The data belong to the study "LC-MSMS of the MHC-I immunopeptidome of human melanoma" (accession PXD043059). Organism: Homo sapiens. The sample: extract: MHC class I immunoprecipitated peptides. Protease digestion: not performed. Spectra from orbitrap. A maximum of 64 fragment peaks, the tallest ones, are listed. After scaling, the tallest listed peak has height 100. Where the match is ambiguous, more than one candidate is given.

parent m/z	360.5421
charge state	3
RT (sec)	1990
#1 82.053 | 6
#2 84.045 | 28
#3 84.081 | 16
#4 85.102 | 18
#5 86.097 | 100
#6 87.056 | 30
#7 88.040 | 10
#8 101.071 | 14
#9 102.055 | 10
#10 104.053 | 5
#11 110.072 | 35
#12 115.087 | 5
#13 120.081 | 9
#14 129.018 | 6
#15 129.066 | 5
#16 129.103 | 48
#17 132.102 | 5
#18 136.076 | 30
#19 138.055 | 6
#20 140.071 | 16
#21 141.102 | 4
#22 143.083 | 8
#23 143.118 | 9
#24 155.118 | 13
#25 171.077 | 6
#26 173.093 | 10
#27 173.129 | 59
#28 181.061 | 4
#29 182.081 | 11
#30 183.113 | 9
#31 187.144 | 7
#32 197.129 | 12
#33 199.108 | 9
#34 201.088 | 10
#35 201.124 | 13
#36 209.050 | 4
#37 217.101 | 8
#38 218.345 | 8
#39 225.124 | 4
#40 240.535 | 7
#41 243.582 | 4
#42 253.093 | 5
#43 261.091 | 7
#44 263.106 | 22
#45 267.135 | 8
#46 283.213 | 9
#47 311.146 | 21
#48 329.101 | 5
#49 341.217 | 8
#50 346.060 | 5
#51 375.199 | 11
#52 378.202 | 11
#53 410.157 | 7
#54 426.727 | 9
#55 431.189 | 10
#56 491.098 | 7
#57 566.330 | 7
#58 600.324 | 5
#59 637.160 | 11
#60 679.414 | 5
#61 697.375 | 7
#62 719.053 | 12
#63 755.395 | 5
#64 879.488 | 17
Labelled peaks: [(182.081, "y1+ +Y"), (566.330, "y4+ +KKQ"), (679.414, "y5+ +I"), (879.488, "y7+ +AE"), (201.124, "b2+ +TV"), (183.113, "b2-H2O+"), (173.129, "a2+"), (84.045, "immonium E-H2O"), (84.081, "immonium K-NH3"), (86.097, "immonium L/I"), (101.071, "immonium Q"), (102.055, "immonium E"), (136.076, "immonium Y")]
First choice: TVAEIKKQY - 98%
Mods: none
Formula: C49H82N12O15
Calculated monoisotopic mass: 1078.6023 Da
Mass error: +2.0 ppm
Explained intensity: 39%
Cleavages seen: 4 of 8
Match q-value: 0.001
Protein: Translocation protein SEC63 homolog (SEC63, Q9UGP8)
Protein positions: 116-124
Measured neutral mass: 1078.604 Da